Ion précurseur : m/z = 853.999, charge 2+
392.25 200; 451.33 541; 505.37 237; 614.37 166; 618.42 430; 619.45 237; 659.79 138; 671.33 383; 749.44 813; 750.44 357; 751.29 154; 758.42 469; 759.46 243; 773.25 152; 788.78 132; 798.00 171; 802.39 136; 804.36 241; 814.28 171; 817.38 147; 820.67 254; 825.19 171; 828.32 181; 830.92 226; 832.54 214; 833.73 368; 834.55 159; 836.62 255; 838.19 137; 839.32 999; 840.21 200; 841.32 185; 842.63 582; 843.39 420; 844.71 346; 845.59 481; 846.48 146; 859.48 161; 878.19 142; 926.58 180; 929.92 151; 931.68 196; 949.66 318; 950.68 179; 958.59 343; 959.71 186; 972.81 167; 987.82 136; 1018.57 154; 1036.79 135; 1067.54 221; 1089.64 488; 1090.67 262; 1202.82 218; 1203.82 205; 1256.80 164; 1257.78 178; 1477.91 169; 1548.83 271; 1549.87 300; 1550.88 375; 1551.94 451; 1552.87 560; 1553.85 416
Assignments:
451.33 → y1 +K(tmtpro)
614.37 → y2 +Y
671.33 → y3 +G
758.42 → y4 +S
859.48 → y5 +T
958.59 → y6 +V
1089.64 → y7 +M
1202.82 → y8 +L
392.25 → b1 +(tmtpro)-S
505.37 → b2 +L
618.42 → b3 +L
749.44 → b4 +M
949.66 → b6 +VT
1256.80 → b9 +SGY
1018.57 → b7-H2O
844.71 → parent-H2O 2+
750.44 → b4 M+1
759.46 → y4 M+1
950.68 → b6 M+1
959.71 → y6 M+1
1090.67 → y7 M+1
1203.82 → y8 M+1
Putative peptide: (tmtpro)-SLLMVTSGYK(tmtpro), probability 0.99
Mods: a TMTpro tag on the N-terminus and a TMTpro tag on K10
Share of listed intensity explained: 39%
Bond coverage: 9 of 9
From protein: Protein EFR3 homolog A (EFR3A, Q14156)
Taxon: Homo sapiens
Measured neutral mass: 1705.983 Da

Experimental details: The sample material stems from Homo sapiens. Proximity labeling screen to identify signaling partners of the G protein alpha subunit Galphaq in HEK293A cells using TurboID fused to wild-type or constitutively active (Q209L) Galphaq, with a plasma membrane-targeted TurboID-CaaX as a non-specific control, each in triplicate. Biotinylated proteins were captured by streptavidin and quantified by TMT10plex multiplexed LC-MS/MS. Sample details: strain: HEK293A; material: cells; extract: streptavidin pulldown of biotinylated proteins; multiplexed conditions: Galphaq(Q209L)-TurboID, Galphaq(wild type)-TurboID, TurboID-CaaX control. Proteolysis was carried out with trypsin. Fragmentation: CID; instrument: Orbitrap Fusion. Expect fragment mass errors of up to 0.5 m/z.